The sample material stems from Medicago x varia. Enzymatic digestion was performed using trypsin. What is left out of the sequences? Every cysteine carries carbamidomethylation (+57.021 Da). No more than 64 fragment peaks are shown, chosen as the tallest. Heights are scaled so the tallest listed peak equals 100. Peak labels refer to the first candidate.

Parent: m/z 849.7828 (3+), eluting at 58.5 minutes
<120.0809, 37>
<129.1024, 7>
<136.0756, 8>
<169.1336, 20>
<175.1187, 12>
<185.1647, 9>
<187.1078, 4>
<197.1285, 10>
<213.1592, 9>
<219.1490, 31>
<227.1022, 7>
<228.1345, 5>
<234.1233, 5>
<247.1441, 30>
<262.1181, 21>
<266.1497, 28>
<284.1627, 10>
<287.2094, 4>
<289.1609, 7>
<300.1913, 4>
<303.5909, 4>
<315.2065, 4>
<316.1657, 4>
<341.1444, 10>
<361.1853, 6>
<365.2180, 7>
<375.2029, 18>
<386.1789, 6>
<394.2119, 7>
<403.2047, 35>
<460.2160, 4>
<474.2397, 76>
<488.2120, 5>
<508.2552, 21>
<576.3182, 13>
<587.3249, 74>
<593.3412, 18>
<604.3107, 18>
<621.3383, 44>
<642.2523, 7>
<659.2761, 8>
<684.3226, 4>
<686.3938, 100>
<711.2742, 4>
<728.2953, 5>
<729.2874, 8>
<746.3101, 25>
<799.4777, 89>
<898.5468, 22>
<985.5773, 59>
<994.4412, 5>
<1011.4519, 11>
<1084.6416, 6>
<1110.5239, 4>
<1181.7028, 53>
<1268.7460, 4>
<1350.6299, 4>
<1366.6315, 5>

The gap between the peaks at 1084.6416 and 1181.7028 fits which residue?
The interval measures 97.0612 and matches proline (P), residue mass 97.0528.

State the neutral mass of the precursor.
Result 2546.327 Da; calc: (m/z − 1.00728) × 3.

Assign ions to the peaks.
- y1 +R, 175.12
- y2 +N, 289.16
- y3 +N, 403.20
- y4 +A, 474.24
- y5 +L, 587.32
- y6 +V, 686.39
- y7 +I, 799.48
- y8 +V, 898.55
- y9 +S, 985.58
- y10 +V, 1084.64
- y11 +P, 1181.70
- b2 +FV, 247.14
- b3 +F, 394.21
- b4 +N, 508.26
- b5 +L, 621.34
- b12, 1366.63
- y3-17, 386.18
- b5-17, 604.31
- a2, 219.15
- a5, 593.34
- int(PV-28), 169.13
- int(VI-28), 185.16
- int(VS), 187.11
- int(PV), 197.13
- int(VI), 213.16
- int(PE), 227.10
- int(NL), 228.13
- int(FN-28), 234.12
- int(FN), 262.12
- int(SPV-18), 266.15
- int(SPV), 284.16
- int(SVI), 300.19
- int(PEN), 341.14
- int(VFN), 361.19
- int(FNL), 375.20
- int(PENF), 488.21
- int(PENFGN), 659.28
- F immonium, 120.08

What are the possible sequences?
{"FVFNLPENFGNSPVSVIVLANNR": "confident, 99%"}

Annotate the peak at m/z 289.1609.
m/z 289.1609 is labelled y2, which refers to the last 2 residues (NR), charge 1+.

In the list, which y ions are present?
y1, y2, y3, y4, y5, y6, y7, y8, y9, y10 and y11.

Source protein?
Cell wall hydroxyproline-rich glycoprotein (MTR_6g086115, A0A072UBU4, Medicago truncatula), residues 233 to 255; number of other genes with the same peptide: 1.

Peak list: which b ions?
b2, b3, b4, b5 and b12.